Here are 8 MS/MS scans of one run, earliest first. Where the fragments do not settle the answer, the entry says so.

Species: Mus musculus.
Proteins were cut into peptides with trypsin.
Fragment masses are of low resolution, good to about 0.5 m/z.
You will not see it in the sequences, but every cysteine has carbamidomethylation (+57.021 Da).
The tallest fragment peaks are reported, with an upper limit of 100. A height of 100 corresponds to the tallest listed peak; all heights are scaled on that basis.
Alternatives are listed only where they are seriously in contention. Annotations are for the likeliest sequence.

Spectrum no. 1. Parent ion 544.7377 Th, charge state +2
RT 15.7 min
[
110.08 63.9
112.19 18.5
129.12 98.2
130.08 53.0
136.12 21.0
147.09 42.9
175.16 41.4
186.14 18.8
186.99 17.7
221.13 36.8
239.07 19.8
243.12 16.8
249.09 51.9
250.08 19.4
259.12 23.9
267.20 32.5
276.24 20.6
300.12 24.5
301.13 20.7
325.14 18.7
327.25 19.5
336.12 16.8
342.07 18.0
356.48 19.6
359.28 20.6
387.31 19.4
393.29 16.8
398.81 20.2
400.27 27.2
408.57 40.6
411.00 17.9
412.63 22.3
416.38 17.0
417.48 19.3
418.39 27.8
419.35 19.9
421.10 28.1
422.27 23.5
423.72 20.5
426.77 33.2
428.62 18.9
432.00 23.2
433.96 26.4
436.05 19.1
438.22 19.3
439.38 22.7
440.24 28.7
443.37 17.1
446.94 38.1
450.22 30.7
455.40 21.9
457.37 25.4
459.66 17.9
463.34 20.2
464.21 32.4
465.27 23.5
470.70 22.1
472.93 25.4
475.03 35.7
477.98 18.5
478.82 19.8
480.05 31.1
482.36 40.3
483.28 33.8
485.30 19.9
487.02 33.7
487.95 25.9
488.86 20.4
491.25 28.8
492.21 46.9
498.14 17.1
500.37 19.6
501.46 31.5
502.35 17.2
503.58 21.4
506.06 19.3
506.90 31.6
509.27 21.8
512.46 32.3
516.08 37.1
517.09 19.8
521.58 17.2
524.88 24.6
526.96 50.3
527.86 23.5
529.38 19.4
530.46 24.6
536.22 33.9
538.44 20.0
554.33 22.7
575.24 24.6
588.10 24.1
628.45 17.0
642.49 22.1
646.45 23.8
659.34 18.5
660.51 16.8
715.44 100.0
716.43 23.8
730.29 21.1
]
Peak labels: nothing assigned
Proposed peptide: no reliable match

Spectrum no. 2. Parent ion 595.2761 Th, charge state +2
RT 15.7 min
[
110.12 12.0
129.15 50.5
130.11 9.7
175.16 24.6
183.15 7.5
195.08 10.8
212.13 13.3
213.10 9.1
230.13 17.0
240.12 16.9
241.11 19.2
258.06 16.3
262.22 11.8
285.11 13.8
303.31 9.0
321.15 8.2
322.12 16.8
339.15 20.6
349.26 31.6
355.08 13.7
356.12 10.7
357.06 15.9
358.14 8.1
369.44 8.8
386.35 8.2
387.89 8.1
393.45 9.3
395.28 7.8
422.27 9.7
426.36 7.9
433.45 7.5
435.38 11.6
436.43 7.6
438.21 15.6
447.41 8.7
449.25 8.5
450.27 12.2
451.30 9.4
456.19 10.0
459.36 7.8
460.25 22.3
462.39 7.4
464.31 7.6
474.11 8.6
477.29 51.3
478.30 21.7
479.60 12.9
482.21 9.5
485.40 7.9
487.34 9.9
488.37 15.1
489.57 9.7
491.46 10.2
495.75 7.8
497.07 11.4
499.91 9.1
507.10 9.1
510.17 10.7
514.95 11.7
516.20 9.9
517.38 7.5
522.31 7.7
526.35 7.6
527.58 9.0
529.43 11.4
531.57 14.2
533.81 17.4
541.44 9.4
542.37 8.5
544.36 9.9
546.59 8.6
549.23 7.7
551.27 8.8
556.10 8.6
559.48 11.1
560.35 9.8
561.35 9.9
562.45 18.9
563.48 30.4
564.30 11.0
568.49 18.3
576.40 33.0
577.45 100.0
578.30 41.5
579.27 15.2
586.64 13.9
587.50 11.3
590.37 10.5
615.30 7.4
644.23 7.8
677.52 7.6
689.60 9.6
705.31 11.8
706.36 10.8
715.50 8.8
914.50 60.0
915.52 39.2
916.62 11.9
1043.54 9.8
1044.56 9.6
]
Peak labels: nothing assigned
Proposed peptide: not identified

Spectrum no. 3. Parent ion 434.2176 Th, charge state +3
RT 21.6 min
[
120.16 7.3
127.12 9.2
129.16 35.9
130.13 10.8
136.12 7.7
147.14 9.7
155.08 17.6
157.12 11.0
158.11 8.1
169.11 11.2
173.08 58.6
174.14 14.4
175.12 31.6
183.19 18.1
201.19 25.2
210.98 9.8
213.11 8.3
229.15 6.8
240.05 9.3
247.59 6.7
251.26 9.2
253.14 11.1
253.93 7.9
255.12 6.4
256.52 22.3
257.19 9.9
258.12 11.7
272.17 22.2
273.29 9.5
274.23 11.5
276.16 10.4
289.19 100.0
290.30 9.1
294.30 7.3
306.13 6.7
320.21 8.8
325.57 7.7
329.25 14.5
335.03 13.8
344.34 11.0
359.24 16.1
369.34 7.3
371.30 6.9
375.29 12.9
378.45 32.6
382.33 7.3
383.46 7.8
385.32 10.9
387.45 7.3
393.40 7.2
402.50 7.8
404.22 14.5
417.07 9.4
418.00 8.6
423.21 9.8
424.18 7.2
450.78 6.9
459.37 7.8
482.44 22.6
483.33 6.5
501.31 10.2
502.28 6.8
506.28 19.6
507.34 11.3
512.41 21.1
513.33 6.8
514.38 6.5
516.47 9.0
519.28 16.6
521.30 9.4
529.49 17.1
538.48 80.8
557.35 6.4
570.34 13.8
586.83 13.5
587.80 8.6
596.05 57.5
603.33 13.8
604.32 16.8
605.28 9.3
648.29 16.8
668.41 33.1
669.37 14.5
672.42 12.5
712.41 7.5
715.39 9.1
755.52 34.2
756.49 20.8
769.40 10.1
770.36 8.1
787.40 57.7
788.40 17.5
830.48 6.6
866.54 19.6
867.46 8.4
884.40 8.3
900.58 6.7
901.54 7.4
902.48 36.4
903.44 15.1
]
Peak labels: nothing assigned
Proposed peptide: unassigned

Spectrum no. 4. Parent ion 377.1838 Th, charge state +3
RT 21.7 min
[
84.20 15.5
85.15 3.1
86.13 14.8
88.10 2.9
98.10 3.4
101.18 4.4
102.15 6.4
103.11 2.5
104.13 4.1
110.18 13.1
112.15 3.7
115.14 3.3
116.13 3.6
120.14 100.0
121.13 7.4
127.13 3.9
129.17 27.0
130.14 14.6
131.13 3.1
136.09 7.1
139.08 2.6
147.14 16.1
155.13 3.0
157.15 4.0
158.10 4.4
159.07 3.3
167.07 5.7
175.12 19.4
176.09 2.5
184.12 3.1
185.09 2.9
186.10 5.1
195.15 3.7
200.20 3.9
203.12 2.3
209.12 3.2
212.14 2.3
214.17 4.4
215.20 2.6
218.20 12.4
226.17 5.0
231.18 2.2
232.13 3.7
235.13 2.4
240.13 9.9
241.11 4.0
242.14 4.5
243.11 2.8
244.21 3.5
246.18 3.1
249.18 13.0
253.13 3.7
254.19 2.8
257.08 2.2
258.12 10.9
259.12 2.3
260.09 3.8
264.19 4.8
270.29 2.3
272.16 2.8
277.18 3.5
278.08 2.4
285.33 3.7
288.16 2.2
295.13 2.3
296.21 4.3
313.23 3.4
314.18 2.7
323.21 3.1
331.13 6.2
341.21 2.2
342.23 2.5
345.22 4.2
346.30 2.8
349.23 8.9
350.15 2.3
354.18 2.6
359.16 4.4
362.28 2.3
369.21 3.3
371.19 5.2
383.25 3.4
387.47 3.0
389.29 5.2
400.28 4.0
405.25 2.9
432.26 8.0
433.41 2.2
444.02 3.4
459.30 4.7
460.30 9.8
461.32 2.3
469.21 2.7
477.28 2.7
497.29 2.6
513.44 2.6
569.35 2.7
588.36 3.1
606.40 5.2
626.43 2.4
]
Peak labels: nothing assigned
Proposed peptide: no reliable match

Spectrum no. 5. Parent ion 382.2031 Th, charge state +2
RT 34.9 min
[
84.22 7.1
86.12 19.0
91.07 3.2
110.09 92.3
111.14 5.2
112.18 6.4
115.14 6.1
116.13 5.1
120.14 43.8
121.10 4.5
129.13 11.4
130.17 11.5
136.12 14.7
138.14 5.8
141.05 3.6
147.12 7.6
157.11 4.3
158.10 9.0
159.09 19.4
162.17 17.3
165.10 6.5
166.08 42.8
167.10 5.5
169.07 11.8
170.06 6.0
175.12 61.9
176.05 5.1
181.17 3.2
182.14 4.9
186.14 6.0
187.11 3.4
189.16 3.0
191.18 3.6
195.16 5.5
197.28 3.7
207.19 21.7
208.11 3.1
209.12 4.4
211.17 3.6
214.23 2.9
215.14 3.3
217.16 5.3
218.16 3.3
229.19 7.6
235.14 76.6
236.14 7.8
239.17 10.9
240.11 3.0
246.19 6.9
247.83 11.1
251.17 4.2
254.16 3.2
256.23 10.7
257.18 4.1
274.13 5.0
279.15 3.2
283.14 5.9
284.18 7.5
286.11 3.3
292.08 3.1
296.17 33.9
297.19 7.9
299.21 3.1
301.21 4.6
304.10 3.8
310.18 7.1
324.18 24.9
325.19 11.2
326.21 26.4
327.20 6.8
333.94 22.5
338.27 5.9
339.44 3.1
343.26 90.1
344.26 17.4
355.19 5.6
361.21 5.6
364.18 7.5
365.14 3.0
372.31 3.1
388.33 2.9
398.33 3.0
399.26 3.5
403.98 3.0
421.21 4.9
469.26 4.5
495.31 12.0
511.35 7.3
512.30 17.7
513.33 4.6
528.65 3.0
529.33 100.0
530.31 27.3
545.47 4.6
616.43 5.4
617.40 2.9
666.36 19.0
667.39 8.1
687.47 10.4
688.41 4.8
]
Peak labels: nothing assigned
Proposed peptide: unassigned

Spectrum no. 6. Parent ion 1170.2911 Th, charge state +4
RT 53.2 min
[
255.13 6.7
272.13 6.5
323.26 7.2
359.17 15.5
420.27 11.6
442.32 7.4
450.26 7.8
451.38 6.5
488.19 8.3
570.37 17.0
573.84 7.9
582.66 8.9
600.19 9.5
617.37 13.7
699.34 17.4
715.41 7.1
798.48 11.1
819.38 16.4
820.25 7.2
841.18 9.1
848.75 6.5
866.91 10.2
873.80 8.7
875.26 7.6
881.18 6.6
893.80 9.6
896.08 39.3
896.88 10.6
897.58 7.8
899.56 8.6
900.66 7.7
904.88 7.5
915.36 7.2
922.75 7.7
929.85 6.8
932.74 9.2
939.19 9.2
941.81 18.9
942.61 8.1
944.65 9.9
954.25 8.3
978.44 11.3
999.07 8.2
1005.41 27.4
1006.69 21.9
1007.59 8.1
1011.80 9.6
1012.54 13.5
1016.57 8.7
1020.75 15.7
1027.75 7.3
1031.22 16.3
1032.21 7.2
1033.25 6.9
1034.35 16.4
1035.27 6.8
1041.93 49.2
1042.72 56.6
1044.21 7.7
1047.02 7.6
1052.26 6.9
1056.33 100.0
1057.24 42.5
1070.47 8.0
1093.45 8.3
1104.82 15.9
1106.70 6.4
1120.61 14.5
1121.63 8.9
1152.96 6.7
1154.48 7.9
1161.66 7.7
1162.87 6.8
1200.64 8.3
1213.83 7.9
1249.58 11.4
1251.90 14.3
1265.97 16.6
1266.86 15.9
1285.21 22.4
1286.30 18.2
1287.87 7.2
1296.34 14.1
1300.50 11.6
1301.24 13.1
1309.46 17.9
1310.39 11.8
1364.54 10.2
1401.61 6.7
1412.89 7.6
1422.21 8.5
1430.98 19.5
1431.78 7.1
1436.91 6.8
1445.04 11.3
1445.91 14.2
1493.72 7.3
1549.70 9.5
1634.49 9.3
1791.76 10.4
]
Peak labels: nothing assigned
Proposed peptide: unidentified

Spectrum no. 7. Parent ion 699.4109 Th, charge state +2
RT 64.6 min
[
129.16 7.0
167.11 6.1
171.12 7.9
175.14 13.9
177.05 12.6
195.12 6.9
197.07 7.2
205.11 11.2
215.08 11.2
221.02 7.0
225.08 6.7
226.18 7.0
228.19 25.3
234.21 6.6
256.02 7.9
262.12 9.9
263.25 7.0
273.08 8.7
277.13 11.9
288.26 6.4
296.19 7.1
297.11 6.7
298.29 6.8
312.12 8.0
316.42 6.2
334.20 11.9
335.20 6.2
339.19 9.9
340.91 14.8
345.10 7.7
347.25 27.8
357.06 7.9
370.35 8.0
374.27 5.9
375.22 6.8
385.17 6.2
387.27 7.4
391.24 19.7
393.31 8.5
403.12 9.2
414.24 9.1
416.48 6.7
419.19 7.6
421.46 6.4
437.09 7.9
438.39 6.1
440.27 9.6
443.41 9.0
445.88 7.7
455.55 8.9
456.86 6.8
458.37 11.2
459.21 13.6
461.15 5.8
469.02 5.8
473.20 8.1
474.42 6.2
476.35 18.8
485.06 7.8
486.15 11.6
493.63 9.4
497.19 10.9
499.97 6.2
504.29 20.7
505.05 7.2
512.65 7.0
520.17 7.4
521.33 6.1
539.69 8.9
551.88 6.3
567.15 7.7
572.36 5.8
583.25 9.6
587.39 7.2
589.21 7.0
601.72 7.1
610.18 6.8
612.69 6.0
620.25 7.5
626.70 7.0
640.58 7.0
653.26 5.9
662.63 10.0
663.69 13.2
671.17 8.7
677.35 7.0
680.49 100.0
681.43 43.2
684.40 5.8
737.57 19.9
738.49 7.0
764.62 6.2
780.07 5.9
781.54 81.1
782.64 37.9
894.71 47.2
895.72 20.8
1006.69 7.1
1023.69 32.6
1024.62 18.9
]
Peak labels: nothing assigned
Proposed peptide: unknown

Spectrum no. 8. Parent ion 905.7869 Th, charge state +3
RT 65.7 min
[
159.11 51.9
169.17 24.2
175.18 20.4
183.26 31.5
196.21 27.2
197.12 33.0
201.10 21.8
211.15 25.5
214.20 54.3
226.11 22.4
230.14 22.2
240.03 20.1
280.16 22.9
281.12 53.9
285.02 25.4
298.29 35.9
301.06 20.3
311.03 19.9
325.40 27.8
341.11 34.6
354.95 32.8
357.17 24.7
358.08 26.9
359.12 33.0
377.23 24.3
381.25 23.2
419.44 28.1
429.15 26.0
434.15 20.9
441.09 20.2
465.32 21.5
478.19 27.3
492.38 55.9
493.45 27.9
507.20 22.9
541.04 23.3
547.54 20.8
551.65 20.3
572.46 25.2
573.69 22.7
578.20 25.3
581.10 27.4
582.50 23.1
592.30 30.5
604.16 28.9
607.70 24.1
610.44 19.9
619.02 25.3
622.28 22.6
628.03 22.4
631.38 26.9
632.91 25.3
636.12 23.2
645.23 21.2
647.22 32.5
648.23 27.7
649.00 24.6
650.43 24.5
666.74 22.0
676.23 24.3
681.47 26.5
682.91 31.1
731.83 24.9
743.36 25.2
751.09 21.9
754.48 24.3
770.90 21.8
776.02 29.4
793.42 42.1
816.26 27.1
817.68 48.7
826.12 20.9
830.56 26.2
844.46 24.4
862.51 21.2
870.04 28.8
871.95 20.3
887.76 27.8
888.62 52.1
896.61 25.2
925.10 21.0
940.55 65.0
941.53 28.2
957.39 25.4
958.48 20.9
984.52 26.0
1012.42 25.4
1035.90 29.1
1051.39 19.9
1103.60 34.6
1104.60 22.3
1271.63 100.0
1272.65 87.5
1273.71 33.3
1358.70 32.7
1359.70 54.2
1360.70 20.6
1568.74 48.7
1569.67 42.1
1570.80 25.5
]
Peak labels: nothing assigned
Proposed peptide: not identified